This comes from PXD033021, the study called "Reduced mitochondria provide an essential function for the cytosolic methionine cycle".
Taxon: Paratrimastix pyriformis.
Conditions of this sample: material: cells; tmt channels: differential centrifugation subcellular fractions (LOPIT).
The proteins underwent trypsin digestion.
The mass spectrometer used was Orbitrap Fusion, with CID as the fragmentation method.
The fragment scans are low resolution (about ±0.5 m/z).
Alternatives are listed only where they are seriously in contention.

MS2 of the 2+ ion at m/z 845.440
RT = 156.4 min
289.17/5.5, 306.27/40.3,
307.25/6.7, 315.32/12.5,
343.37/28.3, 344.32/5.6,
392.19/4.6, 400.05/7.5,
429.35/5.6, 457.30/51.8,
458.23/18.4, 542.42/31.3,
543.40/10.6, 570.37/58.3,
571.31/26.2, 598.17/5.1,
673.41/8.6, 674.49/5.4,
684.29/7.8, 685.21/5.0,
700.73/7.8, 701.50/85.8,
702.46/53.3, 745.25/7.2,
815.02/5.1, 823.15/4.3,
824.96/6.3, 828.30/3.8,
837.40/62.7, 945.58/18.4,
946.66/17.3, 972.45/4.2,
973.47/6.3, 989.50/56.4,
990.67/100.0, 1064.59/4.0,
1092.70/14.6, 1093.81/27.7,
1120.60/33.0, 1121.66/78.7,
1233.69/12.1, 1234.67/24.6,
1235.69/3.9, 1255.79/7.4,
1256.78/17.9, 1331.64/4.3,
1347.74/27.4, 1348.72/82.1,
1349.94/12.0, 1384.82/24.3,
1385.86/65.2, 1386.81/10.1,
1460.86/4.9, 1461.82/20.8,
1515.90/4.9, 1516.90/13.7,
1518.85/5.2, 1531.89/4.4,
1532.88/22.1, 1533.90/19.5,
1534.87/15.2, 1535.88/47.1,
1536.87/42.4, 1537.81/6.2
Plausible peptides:
1. [+229.1629]-LNIMPFFYEMR: very strong
Modifications: a TMT 6/10/11-plex tag on the N-terminus; Molecular formula: C77[13C]4H121N16[15N]O18S2; Theoretical neutral mass: 1688.8621 Da; Matched intensity: 44%; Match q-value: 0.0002; Source protein: 60S acidic ribosomal protein P0 (PAPYR_723, A0ABQ8UW67); Position in protein: 181-191; Organism: Paratrimastix pyriformis; Order not fixed by the main ion series: P5-F6
Annotation: 289.17: y(2)-NH3+ | 306.27: y(2)+ | 315.32: a(1)+ | 343.37: b(1)+ | 429.35: a(2)+ | 457.30: b(2)+ | 458.23: b(2)+ 13C | 542.42: a(3)+ | 570.37: b(3)+ | 571.31: b(3)+ 13C | 673.41: a(4)+ | 701.50: b(4)+ | 837.40: precursor-NH3++ | 945.58: b(6)+ | 972.45: y(7)-NH3+ | 989.50: y(7)+ | 1092.70: b(7)+ | 1120.60: y(8)+ | 1233.69: y(9)+ | 1255.79: b(8)+ | 1347.74: y(10)+ | 1384.82: b(9)+ | 1515.90: b(10)+